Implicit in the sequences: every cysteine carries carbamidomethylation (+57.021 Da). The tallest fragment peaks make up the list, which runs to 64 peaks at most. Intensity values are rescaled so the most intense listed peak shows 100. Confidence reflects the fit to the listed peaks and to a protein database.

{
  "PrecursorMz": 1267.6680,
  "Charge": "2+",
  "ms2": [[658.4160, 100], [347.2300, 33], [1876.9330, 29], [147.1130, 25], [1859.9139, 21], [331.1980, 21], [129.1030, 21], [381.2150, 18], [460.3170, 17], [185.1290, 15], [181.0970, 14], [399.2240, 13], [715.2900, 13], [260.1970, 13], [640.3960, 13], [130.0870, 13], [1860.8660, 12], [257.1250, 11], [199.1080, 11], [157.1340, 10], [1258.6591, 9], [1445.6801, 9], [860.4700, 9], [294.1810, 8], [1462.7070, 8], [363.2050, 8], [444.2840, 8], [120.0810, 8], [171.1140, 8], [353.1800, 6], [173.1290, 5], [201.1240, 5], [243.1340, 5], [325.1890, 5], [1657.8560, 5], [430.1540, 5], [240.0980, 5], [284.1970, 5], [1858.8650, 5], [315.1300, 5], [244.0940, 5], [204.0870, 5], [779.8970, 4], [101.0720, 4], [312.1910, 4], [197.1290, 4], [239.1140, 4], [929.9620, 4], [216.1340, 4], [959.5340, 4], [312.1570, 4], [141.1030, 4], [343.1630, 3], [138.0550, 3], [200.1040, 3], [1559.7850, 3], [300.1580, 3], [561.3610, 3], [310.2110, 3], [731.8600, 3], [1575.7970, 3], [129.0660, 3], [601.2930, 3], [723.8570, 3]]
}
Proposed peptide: QQLESYISRVEEIVSDPTLSLK
Posterior probability: 90%
Could also be: none in contention
Modifications: none | Formula: C111H184N28O39 | Explained intensity: 70% | Bond coverage: 10 of 21 | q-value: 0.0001 | From protein: non-chaperonin molecular chaperone ATPase (hsp70-2, Q7RW06) | Location: 516-537 | Taxon: Neurospora crassa | Residues whose order the peaks leave open: L3-E12, S15-D16
Peak assignments:
- 147.1130: y1 +K
- 260.1970: y2 +L
- 347.2300: y3 +S
- 460.3170: y4 +L
- 561.3610: y5 +T
- 658.4160: y6 +P
- 860.4700: y8 +SD
- 959.5340: y9 +V
- 257.1250: b2 +QQ
- 1462.7070: b12
- 731.8600: b12++
- 1575.7970: b13 +I
- 1876.9330: b16 +VSD
- 129.1030: y1-H2O
- 130.0870: y1-NH3
- 640.3960: y6-H2O
- 239.1140: b2-H2O
- 240.0980: b2-NH3
- 353.1800: b3-NH3
- 1445.6801: b12-NH3
- 779.8970: b13-NH3++
- 1657.8560: b14-NH3
- 1859.9139: b16-NH3
- 929.9620: b16-H2O++
- 101.0720: a1
- 1258.6591: precursor-H2O++
- 171.1140: internal PT-CO
- 173.1290: internal IS-CO
- 181.0970: internal PT-H2O
- 199.1080: internal PT
- 201.1240: internal IS
- 243.1340: internal LE
- 294.1810: internal PTL-H2O
- 312.1910: internal PTL
- 399.2240: internal PTLS

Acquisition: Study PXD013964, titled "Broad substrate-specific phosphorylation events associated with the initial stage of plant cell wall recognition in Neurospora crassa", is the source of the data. The sample derives from Neurospora crassa. Experimental condition: strain: FGSC 2489; genotype: wild type; medium: Vogel's salts, pre-grown on 2% sucrose; treatment: D-xylose; dose: 2 mM; time: 2 minute. The sample was digested using trypsin. The spectra were recorded on Q Exactive.